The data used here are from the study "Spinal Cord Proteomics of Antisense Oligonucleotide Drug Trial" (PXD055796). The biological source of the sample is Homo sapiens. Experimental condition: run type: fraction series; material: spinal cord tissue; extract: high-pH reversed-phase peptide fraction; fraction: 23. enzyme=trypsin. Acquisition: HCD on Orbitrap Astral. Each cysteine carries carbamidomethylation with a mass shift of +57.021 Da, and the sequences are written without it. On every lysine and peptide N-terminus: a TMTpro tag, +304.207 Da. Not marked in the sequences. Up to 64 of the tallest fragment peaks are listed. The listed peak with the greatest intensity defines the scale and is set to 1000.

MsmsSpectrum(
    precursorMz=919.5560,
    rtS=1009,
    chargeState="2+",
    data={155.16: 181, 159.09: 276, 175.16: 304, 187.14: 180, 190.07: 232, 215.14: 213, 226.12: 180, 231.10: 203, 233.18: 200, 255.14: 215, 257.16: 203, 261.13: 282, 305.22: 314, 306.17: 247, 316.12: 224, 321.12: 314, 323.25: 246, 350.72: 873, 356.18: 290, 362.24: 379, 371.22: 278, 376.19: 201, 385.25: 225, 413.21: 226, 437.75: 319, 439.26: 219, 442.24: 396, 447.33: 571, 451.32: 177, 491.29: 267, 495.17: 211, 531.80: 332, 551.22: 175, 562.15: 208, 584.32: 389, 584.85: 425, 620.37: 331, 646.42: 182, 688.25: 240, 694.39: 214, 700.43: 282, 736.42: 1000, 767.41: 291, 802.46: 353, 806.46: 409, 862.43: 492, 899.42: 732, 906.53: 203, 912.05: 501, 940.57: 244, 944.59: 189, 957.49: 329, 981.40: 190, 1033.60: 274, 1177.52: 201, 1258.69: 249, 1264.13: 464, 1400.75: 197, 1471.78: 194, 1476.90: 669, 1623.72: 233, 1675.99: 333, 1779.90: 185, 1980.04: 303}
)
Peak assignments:
* 255.14 = y_2-NH3
* 362.24 = b_1
* 385.25 = y_3
* 700.43 = b_4
* 1476.90 = y_13
First choice: GPQLLALVEEVLPR
Est. probability: 60%
Measured neutral mass: 1837.097 Da